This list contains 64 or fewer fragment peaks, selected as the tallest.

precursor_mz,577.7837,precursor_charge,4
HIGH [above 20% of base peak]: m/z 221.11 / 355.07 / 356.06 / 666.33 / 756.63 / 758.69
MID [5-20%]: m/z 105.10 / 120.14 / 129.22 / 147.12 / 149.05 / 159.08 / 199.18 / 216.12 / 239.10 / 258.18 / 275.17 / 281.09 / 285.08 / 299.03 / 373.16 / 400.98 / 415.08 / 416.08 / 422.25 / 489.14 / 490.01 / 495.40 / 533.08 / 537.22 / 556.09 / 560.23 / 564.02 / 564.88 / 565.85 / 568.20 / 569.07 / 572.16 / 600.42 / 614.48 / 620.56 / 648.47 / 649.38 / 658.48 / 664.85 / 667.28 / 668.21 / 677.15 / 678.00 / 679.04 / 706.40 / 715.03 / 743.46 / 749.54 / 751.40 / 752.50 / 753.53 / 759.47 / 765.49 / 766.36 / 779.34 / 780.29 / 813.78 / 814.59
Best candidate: ASEDLKTHM(+15.99)VVSNTLEDFQK, 0.99
Molecular formula: C98H158N26O36S
Calculated mass: 2307.1053 Da
Mass error: +0.2 ppm
Cleavages seen: 9 of 19
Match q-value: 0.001
Protein: Bifunctional glutamate/proline--tRNA ligase (Eprs1, Q8CGC7)
Residues: 1416-1435
Order taken from the database: A1-S2, E3-V11, S12-N13
What each peak is: 147.12 y1, 275.17 y2, 422.25 y3, 537.22 y4, 666.33 y5, 779.34 y6, 159.08 b2, 614.48 b11^2, 715.03 b13^2, 765.49 b14^2, 120.14 Imm-F, 667.28 y5 iso1, 780.29 y6 iso1

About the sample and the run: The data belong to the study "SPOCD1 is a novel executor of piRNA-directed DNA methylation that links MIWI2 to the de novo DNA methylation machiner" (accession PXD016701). Derived from Mus musculus. The study asks how the piRNA-guided protein MIWI2 directs de novo DNA methylation of young transposable elements in male foetal germ cells. Anti-HA affinity purifications from foetal testes of mice carrying HA-tagged SPOCD1 were compared with the same purification from wild-type testes to find SPOCD1-associated proteins, with lysates treated with benzonase. Conditions of this sample: material: foetal testis; time: embryonic day 16.5; genotype: wild type; treatment: benzonase; extract: anti-HA immunoprecipitation. Enzymatic digestion was performed using trypsin. Spectra from Orbitrap Fusion Lumos, fragmentation method HCD. Fragment m/z values are accurate only to about 0.5.